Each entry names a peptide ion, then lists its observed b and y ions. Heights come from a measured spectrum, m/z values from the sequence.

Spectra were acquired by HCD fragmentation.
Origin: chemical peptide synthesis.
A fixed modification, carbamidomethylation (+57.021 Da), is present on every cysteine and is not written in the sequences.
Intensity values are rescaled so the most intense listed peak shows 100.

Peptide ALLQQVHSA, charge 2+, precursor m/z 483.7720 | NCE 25
```text
177.087 : 4% = y2+
185.128 : 60% = b2+
298.213 : 19% = b3+
314.146 : 22% = y3+
335.169 : 6% = y6++
391.711 : 65% = y7++
395.732 : 1% = b7++
413.214 : 14% = y4+
426.271 : 5% = b4+
439.248 : 2% = b8++
448.253 : 12% = y8++
541.273 : 33% = y5+
554.330 : 3% = b5+
669.331 : 69% = y6+
782.416 : 100% = y7+
790.457 : 2% = b7+
895.500 : 3% = y8+
```

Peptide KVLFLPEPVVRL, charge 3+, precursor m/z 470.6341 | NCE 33
```text
132.102 : 1% = y1+
228.171 : 1% = b2+
288.203 : 1% = y2+
292.200 : 40% = y5++
301.207 : 1% = b5++
341.255 : 4% = b3+
349.734 : 1% = b6++
387.271 : 14% = y3+
405.248 : 4% = y7++
461.790 : 1% = y8++
486.340 : 15% = y4+
488.323 : 16% = b4+
583.393 : 100% = y5+
601.407 : 54% = b5+
698.460 : 1% = b6+
712.435 : 6% = y6+
809.488 : 8% = y7+
827.503 : 4% = b7+
```

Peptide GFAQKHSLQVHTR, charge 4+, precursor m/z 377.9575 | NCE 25
```text
175.119 : 1% = y1+
205.097 : 8% = b2+
207.116 : 4% = y3++
256.651 : 2% = y4++
276.134 : 1% = b3+
276.167 : 8% = y2+
320.680 : 1% = y5++
326.514 : 4% = y8+++
335.177 : 1% = b6++
369.212 : 5% = y9+++
377.222 : 2% = y6++
411.899 : 5% = y10+++
413.226 : 14% = y3+
420.738 : 8% = y7++
435.578 : 100% = y11+++
484.600 : 3% = y12+++
489.267 : 21% = y8++
499.264 : 1% = b9++
512.294 : 10% = y4+
548.799 : 1% = b10++
553.315 : 15% = y9++
617.344 : 1% = y10++
640.353 : 9% = y5+
753.437 : 2% = y6+
840.469 : 4% = y7+
977.528 : 1% = y8+
```

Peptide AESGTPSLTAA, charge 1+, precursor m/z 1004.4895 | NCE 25
```text
201.087 : 1% = b2+
446.188 : 9% = b5+
559.309 : 100% = y6+
630.273 : 5% = b7+
660.356 : 5% = y7+
717.378 : 3% = y8+
743.357 : 22% = b8+
804.410 : 8% = y9+
844.405 : 21% = b9+
915.442 : 19% = b10+
```

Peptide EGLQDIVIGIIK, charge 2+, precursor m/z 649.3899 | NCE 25
```text
147.113 : 14% = y1+
187.071 : 20% = b2+
260.197 : 35% = y2+
300.155 : 16% = b3+
373.281 : 6% = y3+
378.273 : 1% = y7++
428.214 : 11% = b4+
430.302 : 59% = y4+
499.816 : 20% = y9++
543.241 : 9% = b5+
543.386 : 50% = y5+
556.358 : 14% = y10++
584.869 : 2% = y11++
642.455 : 93% = y6+
656.325 : 8% = b6+
755.393 : 7% = b7+
755.539 : 41% = y7+
868.477 : 4% = b8+
870.566 : 100% = y8+
925.499 : 4% = b9+
998.624 : 45% = y9+
1038.583 : 5% = b10+
1111.708 : 2% = y10+
1151.667 : 1% = b11+
1168.730 : 2% = y11+
```

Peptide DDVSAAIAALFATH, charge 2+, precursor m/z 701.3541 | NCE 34
```text
156.077 : 100% = y1+
231.061 : 46% = b2+
257.124 : 42% = y2+
328.162 : 25% = y3+
330.130 : 31% = b3+
417.162 : 15% = b4+
475.230 : 28% = y4+
488.199 : 9% = b5+
559.236 : 9% = b6+
588.314 : 13% = y5+
659.351 : 18% = y6+
730.388 : 41% = y7+
843.472 : 26% = y8+
914.509 : 34% = y9+
985.547 : 14% = y10+
1072.579 : 22% = y11+
```

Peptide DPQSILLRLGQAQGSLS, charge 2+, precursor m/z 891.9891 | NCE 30
```text
213.087 : 15% = b2+
219.134 : 24% = y2+
306.166 : 3% = y3+
341.146 : 32% = b3+
363.187 : 7% = y4+
428.178 : 69% = b4+
462.269 : 3% = b8++
491.246 : 20% = y5+
541.262 : 32% = b5+
547.322 : 3% = b10++
562.283 : 13% = y6+
611.351 : 11% = b11++
646.870 : 12% = b12++
654.346 : 60% = b6+
690.342 : 5% = y7+
710.899 : 12% = b13++
739.410 : 20% = b14++
747.363 : 5% = y8+
767.430 : 25% = b7+
782.926 : 14% = b15++
834.476 : 3% = y16++
860.447 : 9% = y9+
923.531 : 65% = b8+
1016.548 : 59% = y10+
1036.615 : 38% = b9+
1093.636 : 28% = b10+
1129.632 : 61% = y11+
1221.695 : 43% = b11+
1242.716 : 100% = y12+
1292.732 : 43% = b12+
1355.801 : 26% = y13+
1420.791 : 29% = b13+
1442.833 : 42% = y14+
1477.812 : 8% = b14+
1564.844 : 10% = b15+
1570.891 : 6% = y15+
```

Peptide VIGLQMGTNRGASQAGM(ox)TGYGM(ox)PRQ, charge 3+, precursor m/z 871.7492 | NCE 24
```text
147.076 : 3% = y1+
213.160 : 36% = b2+
270.181 : 48% = b3+
383.265 : 17% = b4+
400.230 : 27% = y3+
463.213 : 4% = y8++
511.324 : 14% = b5+
536.731 : 4% = y9++
547.266 : 3% = y4+
565.242 : 3% = y10++
599.822 : 3% = b12++
600.760 : 6% = y11++
604.287 : 21% = y5+
642.364 : 12% = b6+
664.790 : 2% = y12++
707.367 : 5% = b14++
708.306 : 8% = y13++
742.886 : 13% = b15++
767.350 : 11% = y6+
771.396 : 5% = b16++
824.372 : 28% = y7+
844.914 : 6% = b17++
895.438 : 6% = b18++
907.407 : 10% = y17++
923.949 : 2% = b19++
925.420 : 24% = y8+
957.931 : 9% = y18++
986.442 : 71% = y19++
1051.962 : 70% = y20++
1070.578 : 5% = b10+
1072.455 : 7% = y9+
1107.509 : 16% = b22++
1115.991 : 82% = y21++
1129.476 : 22% = y10+
1172.533 : 9% = y22++
1198.636 : 11% = b12+
1201.044 : 100% = y23++
1257.586 : 5% = y24++
1285.668 : 5% = b13+
1413.727 : 7% = b14+
1415.604 : 4% = y13+
1484.764 : 4% = b15+
1541.785 : 2% = b16+
```

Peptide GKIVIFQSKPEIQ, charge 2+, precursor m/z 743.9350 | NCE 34
```text
147.076 : 8% = y1+
186.124 : 100% = b2+
260.160 : 8% = y2+
299.208 : 67% = b3+
398.276 : 54% = b4+
486.256 : 28% = y4+
511.360 : 21% = b5+
614.351 : 12% = y5+
614.358 : 12% = b11++
658.429 : 7% = b6+
670.900 : 1% = b12++
701.383 : 12% = y6+
786.487 : 4% = b7+
829.441 : 5% = y7+
873.519 : 2% = b8+
976.510 : 19% = y8+
1001.614 : 3% = b9+
1089.594 : 13% = y9+
1188.662 : 10% = y10+
1227.710 : 2% = b11+
1301.746 : 3% = y11+
1340.794 : 1% = b12+
```